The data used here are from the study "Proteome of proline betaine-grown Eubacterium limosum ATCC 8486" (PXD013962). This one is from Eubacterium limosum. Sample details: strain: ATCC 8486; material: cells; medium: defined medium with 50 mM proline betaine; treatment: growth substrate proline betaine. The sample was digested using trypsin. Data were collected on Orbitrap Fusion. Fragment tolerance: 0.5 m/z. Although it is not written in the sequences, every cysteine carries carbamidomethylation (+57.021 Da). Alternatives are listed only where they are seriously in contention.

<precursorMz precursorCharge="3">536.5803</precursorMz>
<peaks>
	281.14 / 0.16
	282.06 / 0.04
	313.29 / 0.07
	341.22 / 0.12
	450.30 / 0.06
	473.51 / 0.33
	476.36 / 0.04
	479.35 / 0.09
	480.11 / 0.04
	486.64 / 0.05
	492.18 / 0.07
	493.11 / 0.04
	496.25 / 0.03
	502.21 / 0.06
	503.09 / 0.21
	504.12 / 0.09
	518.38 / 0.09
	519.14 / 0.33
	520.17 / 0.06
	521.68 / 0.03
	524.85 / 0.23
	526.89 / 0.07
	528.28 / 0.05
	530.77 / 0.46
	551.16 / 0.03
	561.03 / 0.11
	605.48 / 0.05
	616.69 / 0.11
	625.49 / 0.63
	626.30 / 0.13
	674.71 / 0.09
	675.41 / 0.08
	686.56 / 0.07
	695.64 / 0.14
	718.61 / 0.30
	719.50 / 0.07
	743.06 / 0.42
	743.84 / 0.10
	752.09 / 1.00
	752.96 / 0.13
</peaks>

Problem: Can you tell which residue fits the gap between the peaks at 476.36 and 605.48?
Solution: The residue mass of glutamate (E) is 129.04, which matches the gap of 129.12.

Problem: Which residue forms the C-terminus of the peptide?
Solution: That is serine (S).

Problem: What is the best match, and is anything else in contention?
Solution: GDSVEEKEEEKEIS
Assignment confidence: 99%

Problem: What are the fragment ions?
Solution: b(13)(2+) at 752.09, y(10)(2+) at 625.49, parent-H2O(3+) at 530.77, b(13)-H2O(2+) at 743.06, y(12)(2+) at 718.61, b(12)(2+) at 695.64, b(4)-H2O at 341.22, y(9)(2+) at 561.03, y(11)(2+) at 674.71, y(12)(3+) at 479.35, b(9)(2+) at 502.21, y(5) at 605.48, y(4) at 476.36, y(8)(2+) at 496.25